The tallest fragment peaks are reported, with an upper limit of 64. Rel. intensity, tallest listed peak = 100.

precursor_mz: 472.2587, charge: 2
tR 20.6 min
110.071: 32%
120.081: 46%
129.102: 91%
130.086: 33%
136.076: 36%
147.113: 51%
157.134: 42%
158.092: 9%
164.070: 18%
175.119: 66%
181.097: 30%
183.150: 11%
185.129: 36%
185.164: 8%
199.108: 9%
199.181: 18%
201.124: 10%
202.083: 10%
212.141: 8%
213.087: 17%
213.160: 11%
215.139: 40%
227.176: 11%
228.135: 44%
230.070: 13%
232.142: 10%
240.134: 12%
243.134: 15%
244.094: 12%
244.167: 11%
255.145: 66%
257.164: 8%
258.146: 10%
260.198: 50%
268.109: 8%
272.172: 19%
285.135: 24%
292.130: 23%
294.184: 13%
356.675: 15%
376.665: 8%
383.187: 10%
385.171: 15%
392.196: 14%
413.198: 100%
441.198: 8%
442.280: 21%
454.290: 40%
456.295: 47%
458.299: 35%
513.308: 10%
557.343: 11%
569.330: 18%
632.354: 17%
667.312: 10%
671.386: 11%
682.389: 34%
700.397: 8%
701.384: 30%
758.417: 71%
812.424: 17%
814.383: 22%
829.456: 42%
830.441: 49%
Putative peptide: IEDQPTLK
Match probability: 98%
Modifications: none; Chemical formula: C41H70N10O15; Backbone bonds with an ion: 4 of 7; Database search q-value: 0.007; Protein match: Ribosomal RNA processing protein 1 homolog (Nnp-1, Q9VJZ7); Residues: 506-513; Order not fixed by the main ion series: I1-E2, D3-Q4, P5-T6
Peak labels: 129.102: y1-H2O, 130.086: y1-NH3, 147.113: y1, 215.139: a2, 243.134: b2, 260.198: y2, 458.299: y4, 569.330: y5-NH3, 701.384: y6, 812.424: y7-H2O

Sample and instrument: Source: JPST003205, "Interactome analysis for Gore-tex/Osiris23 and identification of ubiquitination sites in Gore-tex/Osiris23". The sample is from Drosophila melanogaster. The sample: strain: Schneider 2 (S2) cells; material: cultured cells; medium: Sf-900II serum-free medium. Protease: trypsin.